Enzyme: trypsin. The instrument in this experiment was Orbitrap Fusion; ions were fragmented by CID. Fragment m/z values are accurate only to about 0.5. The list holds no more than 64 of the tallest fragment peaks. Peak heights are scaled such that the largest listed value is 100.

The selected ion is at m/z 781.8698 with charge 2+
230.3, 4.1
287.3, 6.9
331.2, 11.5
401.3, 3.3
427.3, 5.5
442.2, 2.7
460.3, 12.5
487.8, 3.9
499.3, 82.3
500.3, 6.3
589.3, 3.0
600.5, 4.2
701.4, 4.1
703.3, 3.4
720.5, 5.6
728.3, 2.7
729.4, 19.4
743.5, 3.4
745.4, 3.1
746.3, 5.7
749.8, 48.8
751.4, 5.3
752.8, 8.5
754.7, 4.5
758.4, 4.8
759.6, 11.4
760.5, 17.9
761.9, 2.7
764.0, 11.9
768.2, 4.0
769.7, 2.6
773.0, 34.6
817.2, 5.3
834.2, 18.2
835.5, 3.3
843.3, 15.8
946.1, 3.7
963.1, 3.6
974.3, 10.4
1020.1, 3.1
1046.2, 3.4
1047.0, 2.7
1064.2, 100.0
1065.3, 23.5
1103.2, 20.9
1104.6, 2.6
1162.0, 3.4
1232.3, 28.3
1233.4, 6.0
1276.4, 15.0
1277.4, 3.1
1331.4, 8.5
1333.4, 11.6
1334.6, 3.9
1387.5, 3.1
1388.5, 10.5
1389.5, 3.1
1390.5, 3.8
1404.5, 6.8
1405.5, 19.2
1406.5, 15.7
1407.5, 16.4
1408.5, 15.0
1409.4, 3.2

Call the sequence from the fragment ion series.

The precursor at m/z 781.8698, charge 2+, has a neutral mass of 1561.725 Da.

The y-ion series, read from the C-terminus, with a start of 19.018 (water plus a proton):
y ion 331.2: +312.2 = a gap consistent with R + R
y ion 460.3: +129.1 = E
y ion 589.3: +129.0 = E
y ion 834.2: +244.9 = a gap consistent with M + N
y ion 1064.2: +230.0 = a gap consistent with D + D, or E + T, or M + V
y ion 1276.4: +212.2 = a gap consistent with D + P, or L/I + V
The last y ion falls 286.3 short of MH+, which corresponds to G with the terminal +229.16

b fragments, read from the N-terminus, starting with one proton (1.007):
b ion 499.3: +498.3 = a gap consistent with L/I + R, after taking off the terminal +229.16
b ion 729.4: +230.1 = a gap consistent with D + D, or E + T, or M + V
b ion 843.3: +113.9 = N
b ion 974.3: +131.0 = M
b ion 1103.2: +128.9 = E
b ion 1232.3: +129.1 = E
b ion 1331.4: +99.1 = V
b ion 1388.5: +57.1 = G
From the end of the b ladder to the whole peptide (MH+, less water): 156.2 = R

Reading, N- to C-terminus: (tmt)-G[212.2 Da][230.1 Da]NMEEVGR (unresolved stretches are given as masses).

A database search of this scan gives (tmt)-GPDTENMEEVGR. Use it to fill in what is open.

- PD: calculated 212.080, observed 212.2
- TE: calculated 230.090, observed 230.1
Its calculated mass is 1561.725 Da, and the precursor gives 1561.725.

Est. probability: 0.99
Peak labels:
- 1064.2: y9
- 499.3: b3
- 773.0: parent-18^2
- 1232.3: b9
- 1065.3: y9 isotope
- 1103.2: b8
- 729.4: b5
- 834.2: y7
- 843.3: b6
- 1276.4: y11
- 460.3: y4
- 331.2: y3
- 1388.5: b11
- 974.3: b7
- 1331.4: b10
- 500.3: b3 isotope
- 1233.4: b9 isotope
- 817.2: y7-17
- 1046.2: y9-18
- 1389.5: b11 isotope
- 1277.4: y11 isotope
- 589.3: y5
- 442.2: y4-18
- 1047.0: y9-18 isotope